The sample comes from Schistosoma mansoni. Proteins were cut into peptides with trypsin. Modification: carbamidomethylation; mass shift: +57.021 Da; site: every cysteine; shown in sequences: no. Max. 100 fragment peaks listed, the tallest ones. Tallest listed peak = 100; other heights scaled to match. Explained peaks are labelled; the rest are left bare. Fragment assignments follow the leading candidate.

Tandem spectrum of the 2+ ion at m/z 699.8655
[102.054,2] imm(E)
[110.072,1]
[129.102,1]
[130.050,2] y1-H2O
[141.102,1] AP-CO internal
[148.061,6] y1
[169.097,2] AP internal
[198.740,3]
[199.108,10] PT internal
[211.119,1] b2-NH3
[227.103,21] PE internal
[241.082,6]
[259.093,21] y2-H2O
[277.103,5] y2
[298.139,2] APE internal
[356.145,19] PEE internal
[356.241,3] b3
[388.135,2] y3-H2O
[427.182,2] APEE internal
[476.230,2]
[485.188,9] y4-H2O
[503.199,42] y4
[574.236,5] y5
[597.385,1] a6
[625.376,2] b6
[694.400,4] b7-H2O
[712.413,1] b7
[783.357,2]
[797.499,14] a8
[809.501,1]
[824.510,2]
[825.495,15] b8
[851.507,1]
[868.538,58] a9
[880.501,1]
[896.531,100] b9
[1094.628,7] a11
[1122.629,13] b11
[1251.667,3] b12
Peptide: ARKPTASLAPEEE
Match probability: 0.99
Alternative assignments: -
Molecular formula: C59H99N17O22; Monoisotopic mass: 1397.7151 Da; Bonds covered: 7 of 12; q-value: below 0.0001; Precursor neutral mass: 1397.716 Da; Stretches of unproven order: A1-K3, P4-A6, P10-E11